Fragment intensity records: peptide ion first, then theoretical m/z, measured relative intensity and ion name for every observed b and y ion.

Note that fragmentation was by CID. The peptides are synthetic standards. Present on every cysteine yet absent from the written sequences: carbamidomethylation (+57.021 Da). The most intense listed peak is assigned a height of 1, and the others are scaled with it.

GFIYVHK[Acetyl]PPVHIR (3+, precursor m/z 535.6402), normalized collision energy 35
175.119 / 0.01 = y(1)+
205.097 / 0.08 = b(2)+
213.135 / 0.02 = y(3)++
288.203 / 0.02 = y(2)+
311.195 / 0.03 = y(5)++
318.181 / 0.13 = b(3)+
359.722 / 0.11 = y(6)++
425.262 / 0.13 = y(3)+
444.242 / 0.03 = b(7)++
444.774 / 0.20 = y(7)++
481.245 / 0.08 = b(4)+
492.769 / 0.07 = b(8)++
513.304 / 0.72 = y(8)++
524.330 / 0.09 = y(4)+
541.295 / 0.02 = b(9)++
562.838 / 0.36 = y(9)++
580.313 / 0.06 = b(5)+
590.829 / 0.02 = b(10)++
621.383 / 0.12 = y(5)+
644.370 / 1.00 = y(10)++
659.359 / 0.03 = b(11)++
700.912 / 0.56 = y(11)++
715.901 / 0.03 = b(12)++
717.372 / 0.07 = b(6)+
718.436 / 0.44 = y(6)+
887.477 / 0.06 = b(7)+
888.541 / 0.07 = y(7)+

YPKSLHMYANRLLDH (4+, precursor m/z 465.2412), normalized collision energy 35
136.055 / 0.06 = y(2)++
156.077 / 0.07 = y(1)+
261.123 / 0.05 = b(2)+
271.104 / 0.03 = y(2)+
327.190 / 0.04 = y(5)++
340.837 / 0.02 = b(8)+++
363.700 / 0.23 = b(6)++
364.516 / 0.02 = b(9)+++
378.190 / 0.03 = y(9)+++
384.188 / 0.03 = y(3)+
419.730 / 0.08 = y(7)++
423.877 / 0.07 = y(10)+++
429.221 / 0.10 = b(7)++
454.564 / 0.14 = b(11)+++
476.250 / 0.01 = b(4)+
490.582 / 0.07 = y(12)+++
492.259 / 0.04 = b(12)+++
497.272 / 0.02 = y(4)+
501.262 / 0.31 = y(8)++
510.752 / 0.02 = b(8)++
533.280 / 0.45 = y(13)+++
565.631 / 1.00 = y(14)+++
566.782 / 0.70 = y(9)++
568.296 / 0.19 = b(14)+++
589.334 / 0.01 = b(5)+
635.311 / 0.06 = y(10)++
726.393 / 0.07 = b(6)+
735.370 / 0.21 = y(12)++
799.417 / 0.02 = y(13)++
838.453 / 0.02 = y(7)+
847.943 / 0.02 = y(14)++

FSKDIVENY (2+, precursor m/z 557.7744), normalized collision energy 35
182.081 / 0.27 = y(1)+
235.108 / 0.06 = b(2)+
296.124 / 0.43 = y(2)+
345.695 / 0.03 = b(6)++
363.203 / 0.07 = b(3)+
410.216 / 0.06 = b(7)++
425.167 / 0.35 = y(3)+
467.237 / 0.70 = b(8)++
478.230 / 0.07 = b(4)+
484.240 / 0.03 = y(8)++
524.235 / 0.38 = y(4)+
591.314 / 0.54 = b(5)+
637.319 / 0.03 = y(5)+
690.382 / 1.00 = b(6)+
752.346 / 0.07 = y(6)+
819.425 / 0.83 = b(7)+
880.441 / 0.19 = y(7)+
933.468 / 0.59 = b(8)+
967.473 / 0.05 = y(8)+

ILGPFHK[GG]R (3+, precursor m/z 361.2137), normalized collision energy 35
227.175 / 0.10 = b(2)+
399.722 / 0.02 = y(5)++
428.233 / 1.00 = y(6)++
484.775 / 0.39 = y(7)++

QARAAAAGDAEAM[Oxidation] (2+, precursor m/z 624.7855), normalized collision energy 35
237.090 / 0.46 = y(2)+
356.204 / 0.05 = b(3)+
366.133 / 0.13 = y(3)+
427.241 / 0.05 = b(4)+
437.170 / 0.18 = y(4)+
442.223 / 0.08 = b(10)++
498.278 / 0.33 = b(5)+
506.744 / 0.36 = b(11)++
525.238 / 0.07 = y(11)++
542.263 / 0.51 = b(12)++
552.197 / 0.28 = y(5)+
560.756 / 0.03 = y(12)++
569.315 / 0.31 = b(6)+
609.218 / 0.54 = y(6)+
640.353 / 0.46 = b(7)+
680.256 / 0.39 = y(7)+
697.374 / 0.10 = b(8)+
751.293 / 0.33 = y(8)+
812.401 / 0.41 = b(9)+
822.330 / 0.02 = y(9)+
883.438 / 0.30 = b(10)+
893.367 / 0.08 = y(10)+
1012.481 / 1.00 = b(11)+
1049.468 / 0.05 = y(11)+
1083.518 / 0.93 = b(12)+

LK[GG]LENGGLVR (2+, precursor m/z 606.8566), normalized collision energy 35
175.119 / 0.01 = y(1)+
274.187 / 0.04 = y(2)+
356.229 / 0.23 = b(2)+
356.703 / 0.03 = b(5)++
387.271 / 0.01 = y(3)+
444.293 / 0.03 = y(4)+
469.313 / 0.17 = b(3)+
470.267 / 0.03 = b(8)++
501.314 / 0.11 = y(5)+
519.801 / 0.02 = b(9)++
550.315 / 0.53 = y(9)++
598.356 / 0.27 = b(4)+
615.357 / 0.14 = y(6)+
712.399 / 0.04 = b(5)+
744.400 / 0.34 = y(7)+
769.420 / 0.01 = b(6)+
826.442 / 0.01 = b(7)+
857.484 / 1.00 = y(8)+
939.526 / 0.03 = b(8)+
1038.594 / 0.06 = b(9)+

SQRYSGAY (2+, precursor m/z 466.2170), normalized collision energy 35
182.081 / 0.54 = y(1)+
216.098 / 0.08 = b(2)+
253.118 / 0.09 = y(2)+
310.140 / 0.04 = y(3)+
311.651 / 0.01 = b(5)++
358.672 / 0.04 = y(6)++
372.199 / 0.09 = b(3)+
375.680 / 0.23 = b(7)++
397.172 / 0.05 = y(4)+
422.701 / 0.01 = y(7)++
535.262 / 0.10 = b(4)+
560.235 / 0.06 = y(5)+
622.294 / 0.16 = b(5)+
679.316 / 0.13 = b(6)+
716.336 / 0.18 = y(6)+
750.353 / 1.00 = b(7)+

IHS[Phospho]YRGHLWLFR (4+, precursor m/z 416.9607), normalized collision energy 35
175.119 / 0.06 = y(1)+
218.139 / 0.04 = y(3)++
251.150 / 0.11 = b(2)+
310.177 / 0.02 = y(7)+++
311.179 / 0.08 = y(4)++
322.187 / 0.22 = y(2)+
348.831 / 0.02 = b(8)+++
362.210 / 0.01 = y(8)+++
367.721 / 0.20 = y(5)++
369.160 / 0.07 = b(5)++
397.671 / 0.05 = b(6)++
410.857 / 0.52 = b(9)+++
435.271 / 0.93 = y(3)+
436.250 / 0.23 = y(6)++
448.552 / 0.05 = b(10)+++
464.761 / 0.04 = y(7)++
466.200 / 0.29 = b(7)++
472.231 / 0.17 = y(10)+++
517.917 / 1.00 = y(11)+++
522.742 / 0.21 = b(8)++
615.782 / 0.06 = b(9)++
621.351 / 0.23 = y(4)+
624.343 / 0.01 = y(9)++
707.843 / 0.01 = y(10)++
734.435 / 0.03 = y(5)+

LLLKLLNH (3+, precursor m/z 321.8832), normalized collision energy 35
227.175 / 0.13 = b(2)+
248.648 / 0.02 = y(4)++
270.120 / 0.01 = y(2)+
312.695 / 0.03 = y(5)++
369.237 / 1.00 = y(6)++
383.204 / 0.01 = y(3)+
425.779 / 0.25 = y(7)++
496.288 / 0.04 = y(4)+

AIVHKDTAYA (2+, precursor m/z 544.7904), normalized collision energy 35
185.128 / 0.11 = b(2)+
253.118 / 0.17 = y(2)+
284.197 / 0.06 = b(3)+
324.155 / 0.02 = y(3)+
383.216 / 0.02 = b(7)++
403.196 / 0.30 = y(7)++
418.735 / 0.05 = b(8)++
421.256 / 0.11 = b(4)+
425.203 / 0.01 = y(4)+
452.730 / 0.99 = y(8)++
500.267 / 1.00 = b(9)++
509.272 / 0.27 = y(9)++
549.351 / 0.01 = b(5)+
664.378 / 0.04 = b(6)+
668.325 / 0.23 = y(6)+
765.425 / 0.06 = b(7)+
805.384 / 0.38 = y(7)+
836.462 / 0.36 = b(8)+
904.452 / 0.22 = y(8)+
999.526 / 0.02 = b(9)+